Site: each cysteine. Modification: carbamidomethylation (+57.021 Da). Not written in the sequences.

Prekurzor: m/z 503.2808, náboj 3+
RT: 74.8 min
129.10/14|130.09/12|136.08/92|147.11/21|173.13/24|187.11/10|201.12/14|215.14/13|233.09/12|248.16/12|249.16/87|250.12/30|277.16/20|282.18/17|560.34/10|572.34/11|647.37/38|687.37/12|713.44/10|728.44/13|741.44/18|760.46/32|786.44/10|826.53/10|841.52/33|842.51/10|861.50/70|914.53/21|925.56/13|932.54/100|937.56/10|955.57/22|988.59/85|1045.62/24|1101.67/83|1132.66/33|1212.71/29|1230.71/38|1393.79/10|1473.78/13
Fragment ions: 147.11 = y1, 248.16 = y2, 572.34 = y5, 728.44 = y6, 841.52 = y7, 988.59 = y8, 1101.67 = y9, 1393.79 = y11, 129.10 = y1-H2O, 130.09 = y1-NH3, 1212.71 = y10-H2O, 250.12 = a2, 215.14 = int. LT, 136.08 = immonium Y
Peptide matches: {"NYELFLRPNLTK": "99%"}
Modified residues: none
Calculated mass: 1506.8195 Da
Precursor error: +0.7 ppm
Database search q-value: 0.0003

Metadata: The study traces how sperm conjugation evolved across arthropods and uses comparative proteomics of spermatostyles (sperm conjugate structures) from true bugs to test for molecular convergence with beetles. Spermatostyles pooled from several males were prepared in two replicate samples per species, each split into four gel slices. The digestion used trypsin. The mass spectrometer used for acquisition was Orbitrap Fusion Lumos.